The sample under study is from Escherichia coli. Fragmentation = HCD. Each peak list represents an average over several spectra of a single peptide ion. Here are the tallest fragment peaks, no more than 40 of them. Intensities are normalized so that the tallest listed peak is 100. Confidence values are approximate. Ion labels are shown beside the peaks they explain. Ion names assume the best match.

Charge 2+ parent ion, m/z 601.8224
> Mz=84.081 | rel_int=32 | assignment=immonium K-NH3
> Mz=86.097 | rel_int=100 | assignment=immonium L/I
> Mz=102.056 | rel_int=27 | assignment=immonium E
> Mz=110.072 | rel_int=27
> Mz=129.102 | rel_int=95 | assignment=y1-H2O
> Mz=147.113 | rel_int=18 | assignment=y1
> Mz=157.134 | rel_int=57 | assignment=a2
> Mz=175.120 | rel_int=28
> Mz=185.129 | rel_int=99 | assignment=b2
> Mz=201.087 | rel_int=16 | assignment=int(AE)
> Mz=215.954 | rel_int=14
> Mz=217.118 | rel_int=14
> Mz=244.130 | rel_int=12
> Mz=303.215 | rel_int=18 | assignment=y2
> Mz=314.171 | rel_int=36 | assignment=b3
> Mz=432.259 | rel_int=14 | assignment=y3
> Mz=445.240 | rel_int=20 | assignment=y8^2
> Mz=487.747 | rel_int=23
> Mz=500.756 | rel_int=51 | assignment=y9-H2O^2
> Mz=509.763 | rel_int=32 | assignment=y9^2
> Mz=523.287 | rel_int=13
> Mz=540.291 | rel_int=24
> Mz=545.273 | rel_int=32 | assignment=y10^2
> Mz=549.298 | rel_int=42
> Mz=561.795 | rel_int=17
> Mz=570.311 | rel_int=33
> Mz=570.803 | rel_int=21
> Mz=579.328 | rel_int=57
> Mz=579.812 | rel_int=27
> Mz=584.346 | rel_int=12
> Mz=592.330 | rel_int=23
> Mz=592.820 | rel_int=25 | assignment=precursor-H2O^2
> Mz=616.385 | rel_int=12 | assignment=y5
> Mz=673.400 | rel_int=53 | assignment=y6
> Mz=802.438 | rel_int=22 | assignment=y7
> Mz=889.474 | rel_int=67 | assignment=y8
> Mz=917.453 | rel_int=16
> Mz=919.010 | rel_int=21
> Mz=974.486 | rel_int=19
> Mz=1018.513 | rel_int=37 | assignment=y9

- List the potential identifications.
  1) LAESEGAIERK - firm, 99%

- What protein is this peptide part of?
  Transaldolase B (talB, P0A870), residues 252 to 262.

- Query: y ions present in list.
  y1, y2, y3, y5, y6, y7, y8, y9 and y10.